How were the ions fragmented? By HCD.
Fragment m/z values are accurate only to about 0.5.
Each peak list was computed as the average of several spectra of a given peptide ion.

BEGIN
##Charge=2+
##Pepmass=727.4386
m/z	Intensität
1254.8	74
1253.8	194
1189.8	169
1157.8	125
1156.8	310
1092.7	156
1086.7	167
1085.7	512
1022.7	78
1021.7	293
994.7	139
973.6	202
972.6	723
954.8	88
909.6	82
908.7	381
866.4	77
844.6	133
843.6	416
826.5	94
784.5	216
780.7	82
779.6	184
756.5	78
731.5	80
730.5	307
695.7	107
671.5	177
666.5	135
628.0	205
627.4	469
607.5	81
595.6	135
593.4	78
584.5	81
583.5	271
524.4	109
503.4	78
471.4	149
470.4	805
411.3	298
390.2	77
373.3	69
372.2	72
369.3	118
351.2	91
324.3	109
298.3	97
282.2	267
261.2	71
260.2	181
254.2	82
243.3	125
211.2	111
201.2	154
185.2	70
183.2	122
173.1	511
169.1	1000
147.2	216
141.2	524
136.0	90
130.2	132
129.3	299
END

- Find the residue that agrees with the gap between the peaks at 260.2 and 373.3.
  For a gap of 113.1, the match is leucine or isoleucine (L/I), with residue mass 113.1.

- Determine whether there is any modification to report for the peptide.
  Yes. What should be reported: oxidation on M8.

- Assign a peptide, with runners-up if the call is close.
  SLPAIELM[Oxidation]LPLLK
Match confidence: 0.99

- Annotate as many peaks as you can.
  147.2 -> y1, 260.2 -> y2, 373.3 -> y3, 470.4 -> y4, 583.5 -> y5, 730.5 -> y6, 843.6 -> y7, 972.6 -> y8, 1085.7 -> y9, 1156.8 -> y10, 1253.8 -> y11, 627.4 -> y11++, 201.2 -> b2, 298.3 -> b3, 369.3 -> b4, 243.3 -> y2-NH3, 826.5 -> y7-NH3, 183.2 -> b2-H2O, 593.4 -> b6-H2O, 173.1 -> a2, 471.4 -> y4 iso1, 584.5 -> y5 iso1, 731.5 -> y6 iso1, 844.6 -> y7 iso1, 973.6 -> y8 iso1, 1086.7 -> y9 iso1, 1157.8 -> y10 iso1, 1254.8 -> y11 iso1

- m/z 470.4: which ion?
  The peak at m/z 470.4 is assigned to y4, which represents the last 4 residues (PLLK), charge 1+.

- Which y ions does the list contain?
  y1, y2, y3, y4, y5, y6, y7, y8, y9, y10 and y11.

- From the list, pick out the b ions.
  b2, b3 and b4.